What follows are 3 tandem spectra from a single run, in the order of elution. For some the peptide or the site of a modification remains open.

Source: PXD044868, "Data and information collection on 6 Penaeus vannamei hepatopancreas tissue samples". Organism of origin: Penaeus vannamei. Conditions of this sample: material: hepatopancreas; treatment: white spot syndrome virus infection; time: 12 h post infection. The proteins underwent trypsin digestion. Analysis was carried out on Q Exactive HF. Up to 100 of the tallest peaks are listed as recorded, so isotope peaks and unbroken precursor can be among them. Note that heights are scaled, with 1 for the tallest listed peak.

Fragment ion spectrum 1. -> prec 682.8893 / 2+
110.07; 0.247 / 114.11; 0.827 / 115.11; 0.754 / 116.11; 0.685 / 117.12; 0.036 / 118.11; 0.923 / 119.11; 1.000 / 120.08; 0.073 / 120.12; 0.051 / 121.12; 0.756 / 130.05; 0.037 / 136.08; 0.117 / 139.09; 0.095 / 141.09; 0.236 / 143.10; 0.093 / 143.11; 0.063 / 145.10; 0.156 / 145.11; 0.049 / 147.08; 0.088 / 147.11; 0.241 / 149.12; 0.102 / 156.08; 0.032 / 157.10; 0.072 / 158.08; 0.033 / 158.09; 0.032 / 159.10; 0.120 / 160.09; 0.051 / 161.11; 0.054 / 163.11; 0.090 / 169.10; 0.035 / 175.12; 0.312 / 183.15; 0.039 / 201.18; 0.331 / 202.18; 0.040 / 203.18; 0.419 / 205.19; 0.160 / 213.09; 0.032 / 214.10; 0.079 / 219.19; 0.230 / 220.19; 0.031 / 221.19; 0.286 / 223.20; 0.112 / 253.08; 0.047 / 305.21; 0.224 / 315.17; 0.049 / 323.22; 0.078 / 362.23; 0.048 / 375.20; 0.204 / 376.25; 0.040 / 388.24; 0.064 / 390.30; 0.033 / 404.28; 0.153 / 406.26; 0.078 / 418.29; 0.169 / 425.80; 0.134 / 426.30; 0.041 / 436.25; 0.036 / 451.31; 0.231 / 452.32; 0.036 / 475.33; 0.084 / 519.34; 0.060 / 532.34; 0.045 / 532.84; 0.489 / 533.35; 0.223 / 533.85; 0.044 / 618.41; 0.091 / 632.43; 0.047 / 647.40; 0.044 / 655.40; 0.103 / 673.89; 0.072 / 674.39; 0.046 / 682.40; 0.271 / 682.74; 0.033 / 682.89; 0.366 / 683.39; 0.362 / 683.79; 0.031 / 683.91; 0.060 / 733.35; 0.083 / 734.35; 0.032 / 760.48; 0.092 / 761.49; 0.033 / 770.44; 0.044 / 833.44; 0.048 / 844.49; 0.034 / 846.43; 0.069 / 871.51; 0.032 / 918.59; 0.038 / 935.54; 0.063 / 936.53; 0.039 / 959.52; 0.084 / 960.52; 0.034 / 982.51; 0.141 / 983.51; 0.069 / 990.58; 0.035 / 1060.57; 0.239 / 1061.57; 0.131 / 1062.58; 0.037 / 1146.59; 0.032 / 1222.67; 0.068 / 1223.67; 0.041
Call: [iTRAQ8plex]-TLISGVDAER
Confidence: medium, 80%
Also possible: anything else - very low, 20%
Explained peaks:
114.11: reporter
115.11: reporter
116.11: reporter
117.12: reporter
118.11: reporter
119.11: reporter
120.12: reporter
121.12: reporter
158.09: y(1)-NH3
175.12: y(1)
375.20: y(3)
406.26: b(1)
519.34: b(2)
632.43: b(3)
673.89: parent-H2O(2+)
674.39: parent-H2O(2+) 13C
682.89: parent(2+)
683.39: parent(2+) 13C
733.35: y(7)
734.35: y(7) 13C
846.43: y(8)
959.52: y(9)
960.52: y(9) 13C
990.58: b(7)

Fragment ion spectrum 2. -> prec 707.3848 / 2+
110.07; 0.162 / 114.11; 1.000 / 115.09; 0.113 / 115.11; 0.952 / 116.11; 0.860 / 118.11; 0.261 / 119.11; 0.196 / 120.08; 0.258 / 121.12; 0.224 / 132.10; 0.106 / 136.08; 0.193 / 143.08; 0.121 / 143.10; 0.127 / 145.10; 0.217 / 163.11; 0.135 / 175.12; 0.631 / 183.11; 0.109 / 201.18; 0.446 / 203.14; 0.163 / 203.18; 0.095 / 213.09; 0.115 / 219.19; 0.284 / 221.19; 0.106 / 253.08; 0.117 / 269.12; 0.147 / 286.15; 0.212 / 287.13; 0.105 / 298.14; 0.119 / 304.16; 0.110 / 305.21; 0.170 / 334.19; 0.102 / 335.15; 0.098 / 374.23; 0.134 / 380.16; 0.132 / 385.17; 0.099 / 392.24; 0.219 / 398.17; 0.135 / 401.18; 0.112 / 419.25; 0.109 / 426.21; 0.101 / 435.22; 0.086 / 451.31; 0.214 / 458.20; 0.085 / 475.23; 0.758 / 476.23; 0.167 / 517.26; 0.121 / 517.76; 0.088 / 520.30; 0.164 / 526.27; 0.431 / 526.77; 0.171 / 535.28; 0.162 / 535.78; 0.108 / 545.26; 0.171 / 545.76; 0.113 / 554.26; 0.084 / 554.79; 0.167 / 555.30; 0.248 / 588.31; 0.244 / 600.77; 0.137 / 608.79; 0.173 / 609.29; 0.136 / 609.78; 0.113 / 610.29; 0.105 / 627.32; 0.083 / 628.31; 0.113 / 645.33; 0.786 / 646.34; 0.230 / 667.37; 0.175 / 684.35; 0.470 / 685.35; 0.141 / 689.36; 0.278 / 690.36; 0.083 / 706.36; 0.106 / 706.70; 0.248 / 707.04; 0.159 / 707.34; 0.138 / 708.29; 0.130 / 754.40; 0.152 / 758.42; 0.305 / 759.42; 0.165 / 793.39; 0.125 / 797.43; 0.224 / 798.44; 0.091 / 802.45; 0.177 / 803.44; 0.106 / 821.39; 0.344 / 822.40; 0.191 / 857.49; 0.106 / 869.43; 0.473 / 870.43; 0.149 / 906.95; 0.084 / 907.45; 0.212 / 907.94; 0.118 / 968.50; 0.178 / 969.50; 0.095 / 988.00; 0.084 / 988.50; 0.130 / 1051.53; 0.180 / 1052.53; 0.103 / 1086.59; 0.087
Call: [iTRAQ8plex]-NTFSDVTAAAL
Confidence: fairly high, 90%
Explained peaks:
114.11: reporter
115.11: reporter
116.11: reporter
118.11: reporter
119.11: reporter
121.12: reporter
132.10: y(1)
203.14: y(2)
419.25: b(1)
520.30: b(2)
667.37: b(3)
754.40: b(4)
869.43: b(5)
870.43: b(5) 13C
968.50: b(6)
1051.53: b(7)-H2O
1052.53: b(7)-H2O 13C

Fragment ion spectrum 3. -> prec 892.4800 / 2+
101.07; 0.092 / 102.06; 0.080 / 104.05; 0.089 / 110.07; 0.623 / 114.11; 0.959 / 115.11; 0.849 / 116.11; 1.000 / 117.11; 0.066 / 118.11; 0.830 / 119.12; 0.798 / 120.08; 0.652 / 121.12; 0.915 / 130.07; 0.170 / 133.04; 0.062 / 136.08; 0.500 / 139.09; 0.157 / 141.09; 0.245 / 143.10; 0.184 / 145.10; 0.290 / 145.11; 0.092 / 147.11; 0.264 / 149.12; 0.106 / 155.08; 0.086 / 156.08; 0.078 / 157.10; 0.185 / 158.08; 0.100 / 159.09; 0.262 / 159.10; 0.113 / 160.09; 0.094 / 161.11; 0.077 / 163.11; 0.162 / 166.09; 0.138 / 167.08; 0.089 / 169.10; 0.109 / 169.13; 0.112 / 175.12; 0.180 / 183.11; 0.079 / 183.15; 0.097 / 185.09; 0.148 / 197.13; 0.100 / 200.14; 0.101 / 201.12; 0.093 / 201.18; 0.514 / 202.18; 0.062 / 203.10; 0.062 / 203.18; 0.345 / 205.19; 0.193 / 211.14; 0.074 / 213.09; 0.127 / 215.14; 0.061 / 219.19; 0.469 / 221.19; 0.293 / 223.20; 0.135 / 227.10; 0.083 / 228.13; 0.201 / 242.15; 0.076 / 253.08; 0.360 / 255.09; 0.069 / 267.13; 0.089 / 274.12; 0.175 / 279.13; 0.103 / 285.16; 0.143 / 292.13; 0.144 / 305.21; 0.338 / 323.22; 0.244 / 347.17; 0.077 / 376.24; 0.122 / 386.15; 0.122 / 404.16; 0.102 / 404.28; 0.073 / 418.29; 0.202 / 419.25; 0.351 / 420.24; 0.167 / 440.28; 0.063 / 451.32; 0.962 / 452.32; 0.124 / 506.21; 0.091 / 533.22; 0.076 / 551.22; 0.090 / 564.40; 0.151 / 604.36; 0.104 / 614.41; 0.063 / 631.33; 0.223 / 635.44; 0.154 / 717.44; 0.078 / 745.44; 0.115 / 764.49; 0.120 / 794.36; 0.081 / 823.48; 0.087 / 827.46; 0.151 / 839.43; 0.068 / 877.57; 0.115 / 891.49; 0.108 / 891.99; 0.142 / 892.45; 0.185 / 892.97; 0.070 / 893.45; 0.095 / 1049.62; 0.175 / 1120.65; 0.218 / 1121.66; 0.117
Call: FSGMGAIAGDIEAIK[iTRAQ8plex]
Confidence: high, 99%
Explained peaks:
102.06: Imm-E
104.05: Imm-M
114.11: reporter
115.11: reporter
116.11: reporter
117.11: reporter
118.11: reporter
119.12: reporter
121.12: reporter
274.12: b(3)-H2O
292.13: b(3)
451.32: y(1)
452.32: y(1) 13C
533.22: b(6)-H2O
551.22: b(6)
564.40: y(2)
635.44: y(3)
764.49: y(4)
877.57: y(5)
1049.62: y(7)
1120.65: y(8)
1121.66: y(8) 13C